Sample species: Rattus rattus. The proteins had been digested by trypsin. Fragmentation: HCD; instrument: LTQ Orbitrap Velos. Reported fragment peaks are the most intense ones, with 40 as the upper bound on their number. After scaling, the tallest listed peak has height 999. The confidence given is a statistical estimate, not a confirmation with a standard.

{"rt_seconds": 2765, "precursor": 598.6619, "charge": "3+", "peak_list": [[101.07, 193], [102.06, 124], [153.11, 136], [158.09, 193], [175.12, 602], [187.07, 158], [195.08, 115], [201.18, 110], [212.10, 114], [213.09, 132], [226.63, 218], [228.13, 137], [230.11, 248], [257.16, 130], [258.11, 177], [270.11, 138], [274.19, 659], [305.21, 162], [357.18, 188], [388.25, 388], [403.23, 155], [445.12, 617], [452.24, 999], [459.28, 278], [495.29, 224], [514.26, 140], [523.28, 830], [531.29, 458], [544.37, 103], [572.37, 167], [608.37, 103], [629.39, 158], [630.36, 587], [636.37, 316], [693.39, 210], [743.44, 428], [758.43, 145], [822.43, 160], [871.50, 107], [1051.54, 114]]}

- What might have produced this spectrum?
  (itraq8)-M(ox)ALGETQLVQEVR
Confidence: 0.99

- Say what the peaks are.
  y1 at 175.12; y2 at 274.19; y3 at 403.23; y4 at 531.29; y5 at 630.36; y6 at 743.44; y7 at 871.50; b1 at 452.24; b2 at 523.28; b3 at 636.37; b4 at 693.39; b5 at 822.43; b7 at 1051.54; y1-NH3 at 158.09; y2-NH3 at 257.16; y4-NH3 at 514.26; b2-CH4SO at 459.28; b3-CH4SO at 572.37; b4-CH4SO at 629.39; b5-CH4SO at 758.43; a2 at 495.29; a3 at 608.37; int(GE) at 187.07; int(TQ-H2O) at 212.10; int(VQ) at 228.13; int(TQ) at 230.11; int(QE) at 258.11; int(VQE) at 357.18; Q immonium at 101.07; E immonium at 102.06; whole tag at 305.21

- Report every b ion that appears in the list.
  b1, b2, b3, b4, b5 and b7.